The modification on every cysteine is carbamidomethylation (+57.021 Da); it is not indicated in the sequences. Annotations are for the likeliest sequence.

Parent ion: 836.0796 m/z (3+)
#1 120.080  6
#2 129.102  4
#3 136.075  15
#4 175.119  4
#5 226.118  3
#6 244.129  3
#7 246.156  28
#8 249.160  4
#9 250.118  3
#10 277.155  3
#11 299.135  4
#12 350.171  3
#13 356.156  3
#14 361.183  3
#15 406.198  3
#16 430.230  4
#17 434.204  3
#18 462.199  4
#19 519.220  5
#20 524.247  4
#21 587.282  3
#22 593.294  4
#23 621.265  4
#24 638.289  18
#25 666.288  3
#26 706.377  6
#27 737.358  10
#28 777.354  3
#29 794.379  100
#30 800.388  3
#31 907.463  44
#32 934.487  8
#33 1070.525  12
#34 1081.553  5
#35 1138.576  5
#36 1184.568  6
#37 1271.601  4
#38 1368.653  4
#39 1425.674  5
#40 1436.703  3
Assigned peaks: {"immonium F": 120.080, "immonium Y": 136.075, "y1": 175.119, "b2-H2O": 226.118, "b2": 244.129, "y2": 246.156, "YL-CO internal": 249.160, "YL internal": 277.155, "PSN internal": 299.135, "SVY internal": 350.171, "GPSN internal": 356.156, "y3": 361.183, "YLE internal": 406.198, "b4": 430.230, "GVNY internal": 434.204, "PSNY internal": 462.199, "y4": 524.247, "b5": 593.294, "y5-NH3": 621.265, "y5": 638.289, "b6": 706.377, "y6": 737.358, "y7-NH3": 777.354, "y7": 794.379, "b14^2": 800.388, "y8": 907.463, "b8": 934.487, "y9": 1070.525, "b9": 1081.553, "b10": 1138.576, "y10": 1184.568, "y11": 1271.601, "y12": 1368.653, "y13": 1425.674, "b13": 1436.703}
Candidates, best first:
1. DKSVYLEVFGPSNYIGVNYDAR, probability 98%
Formula: C114H168N28O36; Monoisotopic mass: 2505.2176 Da; Precursor error: -0.3 ppm; Intensity explained: 95%; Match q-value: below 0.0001; Observed mass: 2505.217 Da; Order not fixed by the main ion series: D1-K2, S3-V4, E7-V8

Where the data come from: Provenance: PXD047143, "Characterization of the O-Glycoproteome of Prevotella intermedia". Sampled organism(s): Prevotella intermedia ATCC 25611 = DSM 20706. Experimental condition: strain: ATCC 25611. For digestion, trypsin was used. Acquisition was done on Orbitrap Fusion Lumos.